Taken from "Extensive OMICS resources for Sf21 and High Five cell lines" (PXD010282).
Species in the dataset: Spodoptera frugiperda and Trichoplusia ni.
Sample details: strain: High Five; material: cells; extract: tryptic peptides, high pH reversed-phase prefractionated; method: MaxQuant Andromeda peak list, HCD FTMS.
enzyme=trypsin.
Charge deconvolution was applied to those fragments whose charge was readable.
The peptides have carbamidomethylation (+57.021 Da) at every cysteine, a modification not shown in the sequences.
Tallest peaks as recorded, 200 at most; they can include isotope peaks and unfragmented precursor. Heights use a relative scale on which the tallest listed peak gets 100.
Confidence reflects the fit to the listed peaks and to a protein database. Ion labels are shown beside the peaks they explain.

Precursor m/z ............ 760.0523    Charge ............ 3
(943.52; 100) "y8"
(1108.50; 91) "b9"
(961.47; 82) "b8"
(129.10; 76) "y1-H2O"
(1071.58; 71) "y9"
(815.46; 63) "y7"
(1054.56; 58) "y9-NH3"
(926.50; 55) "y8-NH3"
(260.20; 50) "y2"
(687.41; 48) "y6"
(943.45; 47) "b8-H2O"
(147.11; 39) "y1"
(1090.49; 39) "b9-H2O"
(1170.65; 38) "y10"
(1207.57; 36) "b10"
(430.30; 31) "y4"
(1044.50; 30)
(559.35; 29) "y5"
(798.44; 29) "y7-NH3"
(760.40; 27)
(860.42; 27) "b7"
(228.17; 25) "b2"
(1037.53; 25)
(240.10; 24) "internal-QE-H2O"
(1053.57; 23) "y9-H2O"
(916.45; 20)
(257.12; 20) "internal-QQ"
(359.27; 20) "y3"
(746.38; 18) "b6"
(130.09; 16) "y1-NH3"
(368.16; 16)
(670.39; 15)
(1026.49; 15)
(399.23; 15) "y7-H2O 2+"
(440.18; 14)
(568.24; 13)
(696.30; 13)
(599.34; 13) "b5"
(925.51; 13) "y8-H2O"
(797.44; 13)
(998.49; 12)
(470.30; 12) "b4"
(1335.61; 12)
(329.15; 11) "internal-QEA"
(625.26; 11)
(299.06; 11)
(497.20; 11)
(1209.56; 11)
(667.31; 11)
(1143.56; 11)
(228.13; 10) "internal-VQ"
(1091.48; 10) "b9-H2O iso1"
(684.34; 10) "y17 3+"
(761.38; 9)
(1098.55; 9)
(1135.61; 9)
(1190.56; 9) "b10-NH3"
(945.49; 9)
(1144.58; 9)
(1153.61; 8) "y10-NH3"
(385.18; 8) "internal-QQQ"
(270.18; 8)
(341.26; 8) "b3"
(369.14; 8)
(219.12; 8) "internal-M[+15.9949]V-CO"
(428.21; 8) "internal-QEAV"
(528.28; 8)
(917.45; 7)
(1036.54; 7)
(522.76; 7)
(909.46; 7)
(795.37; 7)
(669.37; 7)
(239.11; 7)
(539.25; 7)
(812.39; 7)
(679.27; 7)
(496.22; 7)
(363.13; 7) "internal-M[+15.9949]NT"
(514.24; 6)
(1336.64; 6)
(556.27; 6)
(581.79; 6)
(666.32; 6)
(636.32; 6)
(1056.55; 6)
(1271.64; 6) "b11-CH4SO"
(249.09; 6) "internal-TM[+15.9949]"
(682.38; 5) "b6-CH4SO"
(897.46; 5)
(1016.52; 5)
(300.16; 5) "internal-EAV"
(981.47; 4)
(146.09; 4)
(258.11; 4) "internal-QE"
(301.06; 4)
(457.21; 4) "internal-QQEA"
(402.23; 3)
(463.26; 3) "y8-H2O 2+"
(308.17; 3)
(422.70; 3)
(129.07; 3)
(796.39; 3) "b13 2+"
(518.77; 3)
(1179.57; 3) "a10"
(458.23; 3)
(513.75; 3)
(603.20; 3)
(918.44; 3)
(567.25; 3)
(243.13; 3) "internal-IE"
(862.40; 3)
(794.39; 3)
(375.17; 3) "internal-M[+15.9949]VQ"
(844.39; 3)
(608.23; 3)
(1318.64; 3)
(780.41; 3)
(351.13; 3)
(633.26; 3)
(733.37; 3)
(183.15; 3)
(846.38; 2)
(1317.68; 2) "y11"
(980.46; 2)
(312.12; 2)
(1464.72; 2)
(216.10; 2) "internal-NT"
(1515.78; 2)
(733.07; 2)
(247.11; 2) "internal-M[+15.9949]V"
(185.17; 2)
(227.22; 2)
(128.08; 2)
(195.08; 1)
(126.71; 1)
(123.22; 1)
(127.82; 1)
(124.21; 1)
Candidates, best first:
- VKIEEM[+15.9949]NTM[+15.9949]VQQQQEAVIK, 99%
Mods: oxidation on M6 and oxidation on M9; Molecular formula: C95H164N26O34S2; Calculated mass: 2277.1345 Da; Mass error: +0.3 ppm; Cleavages seen: 17 of 18; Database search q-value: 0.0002; Protein: V-type proton ATPase subunit G (LOC113493730, A0A7E5VH41); Protein's organism: Trichoplusia ni; Order not shown by the fragments: V1-K2